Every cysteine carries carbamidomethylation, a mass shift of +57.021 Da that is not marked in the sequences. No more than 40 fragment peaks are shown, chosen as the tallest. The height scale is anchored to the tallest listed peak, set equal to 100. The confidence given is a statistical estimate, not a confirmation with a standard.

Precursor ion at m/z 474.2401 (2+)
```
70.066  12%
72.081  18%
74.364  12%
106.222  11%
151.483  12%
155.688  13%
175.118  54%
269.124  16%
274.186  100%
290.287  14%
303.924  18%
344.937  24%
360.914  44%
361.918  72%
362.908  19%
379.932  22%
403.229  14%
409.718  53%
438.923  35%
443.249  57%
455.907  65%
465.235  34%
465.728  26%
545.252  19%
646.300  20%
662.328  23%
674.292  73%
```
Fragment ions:
ion	m/z
y1 +R	175.12
y2 +V	274.19
y3 +E	403.23
y6 +AGM	662.33
y7^2+ +R	409.72
b5	545.25
b6 +E	674.29
b2-17	269.12
a6	646.30
parent-18^2+	465.24
parent-17^2+	465.73
imm. V	72.08
Candidates, best first: {"ERAGMEVR": 0.99}
Modifications: none
Formula: C37H66N14O13S
Calculated monoisotopic mass: 946.4654 Da
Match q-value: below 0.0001
Source protein: DNA-directed RNA polymerase subunit beta (rpoB, A0ABM5M3Q1)
Location: 497-504
Organism: Bacillus atrophaeus

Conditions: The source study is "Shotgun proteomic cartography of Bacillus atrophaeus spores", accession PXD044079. The biological material was derived from Bacillus atrophaeus ATCC 9372. Recorded for this sample: strain: ATCC 9372; material: spores; extract: SDS-PAGE single band, trypsin digest. Digestion was done with trypsin. Which instrument? Q Exactive HF.